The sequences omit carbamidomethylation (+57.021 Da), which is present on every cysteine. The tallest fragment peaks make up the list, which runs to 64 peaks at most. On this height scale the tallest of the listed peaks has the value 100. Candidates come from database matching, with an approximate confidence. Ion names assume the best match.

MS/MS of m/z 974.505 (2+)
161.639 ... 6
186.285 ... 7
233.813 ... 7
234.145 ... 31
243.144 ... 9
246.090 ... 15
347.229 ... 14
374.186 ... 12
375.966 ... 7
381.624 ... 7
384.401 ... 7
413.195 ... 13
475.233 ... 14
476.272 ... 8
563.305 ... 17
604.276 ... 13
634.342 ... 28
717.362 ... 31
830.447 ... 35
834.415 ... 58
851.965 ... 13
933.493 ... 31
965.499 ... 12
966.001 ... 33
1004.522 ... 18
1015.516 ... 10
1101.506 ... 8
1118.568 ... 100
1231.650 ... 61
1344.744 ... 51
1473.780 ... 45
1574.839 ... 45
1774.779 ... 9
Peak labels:
234.145 → y(2) +SK
347.229 → y(3) +L
476.272 → y(4) +E
563.305 → y(5) +S
634.342 → y(6) +A
834.415 → y(8) +AE
933.493 → y(9) +V
1004.522 → y(10) +A
1118.568 → y(11) +N
1231.650 → y(12) +I
1344.744 → y(13) +L
1473.780 → y(14) +E
1574.839 → y(15) +T
851.965 → y(16) 2+ +K
246.090 → b(2) +MN
374.186 → b(3) +K
475.233 → b(4) +T
604.276 → b(5) +E
717.362 → b(6) +L
830.447 → b(7) +I
1015.516 → b(9) +NA
965.499 → precursor-H2O 2+
966.001 → precursor-NH3 2+
243.144 → internal-NK
What it could be: {"MNKTELINAVAEASELSK": "confident, 99%"}
Modifications: none
Molecular formula: C82H142N22O30S
Bonds covered: 14 of 17
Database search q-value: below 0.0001
Source protein: DNA-binding protein HU 1 (hbs, P08821)
Neutral mass: 1946.995 Da
Order taken from the database: M1-N2, A11-E12, S17-K18

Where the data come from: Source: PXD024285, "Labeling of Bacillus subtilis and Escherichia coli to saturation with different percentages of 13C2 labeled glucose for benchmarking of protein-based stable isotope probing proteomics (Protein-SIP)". The study's record names Escherichia coli and Bacillus subtilis subsp. subtilis 6051-HGW. Cell pellets lysed in SDS/DTT buffer at 95 °C, FASP tryptic digestion; 400-800 ng peptides on C18 precolumn and 50 cm PepMap C18 column, 140 min gradient, Q Exactive Plus, MS1 resolution 70,000, data-dependent MS/MS. Experimental condition: strain: ATCC 6051; material: cells; medium: Bacillus minimal medium with glucose; treatment: glucose-2-13C labeling; dose: 0% 13C2 glucose (natural abundance). Protease used: trypsin. Instrument: Q Exactive Plus, HCD.